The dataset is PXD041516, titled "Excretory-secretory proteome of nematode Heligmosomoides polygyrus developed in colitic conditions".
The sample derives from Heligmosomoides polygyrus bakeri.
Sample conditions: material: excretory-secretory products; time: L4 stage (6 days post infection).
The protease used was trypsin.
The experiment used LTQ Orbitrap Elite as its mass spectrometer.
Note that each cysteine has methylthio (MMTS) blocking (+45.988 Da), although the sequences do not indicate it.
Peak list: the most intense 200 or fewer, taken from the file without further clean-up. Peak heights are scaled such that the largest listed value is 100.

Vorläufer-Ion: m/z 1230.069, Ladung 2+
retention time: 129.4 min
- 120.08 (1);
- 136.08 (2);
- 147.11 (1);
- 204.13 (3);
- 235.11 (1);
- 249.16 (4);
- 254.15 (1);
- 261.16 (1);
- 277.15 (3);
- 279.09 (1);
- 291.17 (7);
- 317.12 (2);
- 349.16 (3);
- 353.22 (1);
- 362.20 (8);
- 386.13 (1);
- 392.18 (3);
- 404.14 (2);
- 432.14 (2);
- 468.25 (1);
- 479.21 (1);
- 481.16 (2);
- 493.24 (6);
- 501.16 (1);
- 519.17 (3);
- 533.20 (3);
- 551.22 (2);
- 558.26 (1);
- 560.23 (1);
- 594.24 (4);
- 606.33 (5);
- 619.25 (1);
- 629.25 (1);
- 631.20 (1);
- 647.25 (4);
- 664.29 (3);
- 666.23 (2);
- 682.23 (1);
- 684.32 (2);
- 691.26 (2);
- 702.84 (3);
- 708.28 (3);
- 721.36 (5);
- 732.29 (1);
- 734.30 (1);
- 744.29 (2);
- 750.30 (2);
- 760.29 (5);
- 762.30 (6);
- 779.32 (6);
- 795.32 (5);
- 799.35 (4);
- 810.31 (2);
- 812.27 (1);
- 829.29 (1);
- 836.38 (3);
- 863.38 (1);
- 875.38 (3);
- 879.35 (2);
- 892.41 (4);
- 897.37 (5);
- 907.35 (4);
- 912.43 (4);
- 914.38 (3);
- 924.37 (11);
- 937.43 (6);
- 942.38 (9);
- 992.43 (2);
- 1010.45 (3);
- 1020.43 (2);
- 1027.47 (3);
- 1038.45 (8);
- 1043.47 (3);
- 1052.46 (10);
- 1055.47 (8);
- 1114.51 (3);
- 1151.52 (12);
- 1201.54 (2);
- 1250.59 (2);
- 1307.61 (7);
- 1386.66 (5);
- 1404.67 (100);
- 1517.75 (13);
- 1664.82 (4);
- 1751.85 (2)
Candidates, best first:
#1 LYDSDNSFLPGVVDTDDLMASGK, probability 0.99
Modifications: none
Elemental formula: C106H163N25O40S
Monoisotopic mass: 2458.1210 Da
Matched intensity: 73%
Bond coverage: 21 of 22
Protein: Transthyretin-like family protein (HPBE_LOCUS10974, A0A183FSN3)
Position in protein: 45-67
Observed mass: 2458.123 Da
Order taken from the database: L1-Y2
Peak labels: 147.11 y1+, 204.13 y2+, 291.17 y3+, 362.20 y4+, 493.24 y5+, 606.33 y6+, 721.36 y7+, 836.38 y8+, 937.43 y9+, 1052.46 y10+, 1151.52 y11+, 1250.59 y12+, 1307.61 y13+, 1404.67 y14+, 702.84 y14++, 1517.75 y15+, 1664.82 y16+, 1751.85 y17+, 277.15 b2+, 392.18 b3+, 479.21 b4+, 594.24 b5+, 708.28 b6+, 795.32 b7+, 942.38 b8+, 1055.47 b9+, 1386.66 y14-H2O+, 691.26 b6-NH3+, 924.37 b8-H2O+, 1038.45 b9-NH3+, 249.16 a2+, 914.38 a8+, 1027.47 a9+, 235.11 internal SF, 254.15 internal PGV, 261.16 internal FL, 353.22 internal PGVV, 404.14 internal SDNS, 432.14 internal DSDN, 468.25 internal PGVVD, 481.16 internal YDSD, 120.08 immonium F, 136.08 immonium Y